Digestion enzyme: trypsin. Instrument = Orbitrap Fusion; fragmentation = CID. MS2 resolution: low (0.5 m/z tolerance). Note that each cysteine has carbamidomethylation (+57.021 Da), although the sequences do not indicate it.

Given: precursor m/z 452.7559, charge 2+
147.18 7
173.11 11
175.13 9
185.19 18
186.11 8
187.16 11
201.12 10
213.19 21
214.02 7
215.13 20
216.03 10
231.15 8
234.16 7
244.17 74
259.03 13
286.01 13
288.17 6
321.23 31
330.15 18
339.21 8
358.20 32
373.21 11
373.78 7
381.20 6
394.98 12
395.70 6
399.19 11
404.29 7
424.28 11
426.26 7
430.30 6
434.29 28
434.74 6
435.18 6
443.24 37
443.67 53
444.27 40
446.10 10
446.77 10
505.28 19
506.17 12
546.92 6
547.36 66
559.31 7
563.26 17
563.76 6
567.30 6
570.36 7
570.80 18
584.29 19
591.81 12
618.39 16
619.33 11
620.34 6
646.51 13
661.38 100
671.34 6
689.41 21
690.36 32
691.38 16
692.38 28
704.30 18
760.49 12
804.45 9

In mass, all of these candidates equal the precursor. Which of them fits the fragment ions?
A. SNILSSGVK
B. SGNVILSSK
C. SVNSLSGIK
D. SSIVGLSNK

SGNVILSSK, option B. Count the b and y ions that match: 1 for A, 12 for B, 4 for C and 5 for D.

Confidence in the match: high
Ion assignments: 547.36 -> y5; 443.67 -> precursor-H2O^2; 358.20 -> b4; 321.23 -> y3; 434.29 -> y4; 584.29 -> b6; 646.51 -> y6; 259.03 -> b3; 760.49 -> y7; 231.15 -> a3; 234.16 -> y2; 147.18 -> y1; 671.34 -> b7; 567.30 -> b6-NH3